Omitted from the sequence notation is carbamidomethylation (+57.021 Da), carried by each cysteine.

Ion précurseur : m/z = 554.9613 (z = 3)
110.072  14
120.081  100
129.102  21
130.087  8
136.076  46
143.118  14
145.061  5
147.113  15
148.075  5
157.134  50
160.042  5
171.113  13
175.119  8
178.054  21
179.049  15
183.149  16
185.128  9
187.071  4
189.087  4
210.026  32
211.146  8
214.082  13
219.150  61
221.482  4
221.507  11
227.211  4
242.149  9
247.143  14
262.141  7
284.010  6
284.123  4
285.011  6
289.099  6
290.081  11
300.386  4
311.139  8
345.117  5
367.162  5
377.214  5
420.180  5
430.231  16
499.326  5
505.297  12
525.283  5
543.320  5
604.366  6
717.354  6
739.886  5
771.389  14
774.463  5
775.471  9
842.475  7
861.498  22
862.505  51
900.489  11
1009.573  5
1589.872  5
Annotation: y1 +K 147.113, y2 +D 262.141, y4 +PA 430.231, y5 +L 543.320, y8 +AEV 842.475, y14^2 739.886, b2 +AL 185.128, b3 +G 242.149, y1-H2O 129.102, y1-NH3 130.087, y7-H2O^2 377.214, a2 157.134, immonium H 110.072
Leading candidate: ALGIDDVHAEVLPADK (highly likely)
Chemical formula: C73H119N19O25 | Calculated monoisotopic mass: 1661.8625 Da | Observed mass: 1661.862 Da | Order not fixed by the main ion series: A1-L2, I4-H8, A9-V11, P13-A14

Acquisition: The digesting enzyme was trypsin. Recorded on Orbitrap Fusion. The software merged each recognised isotope cluster into one peak at charge 1.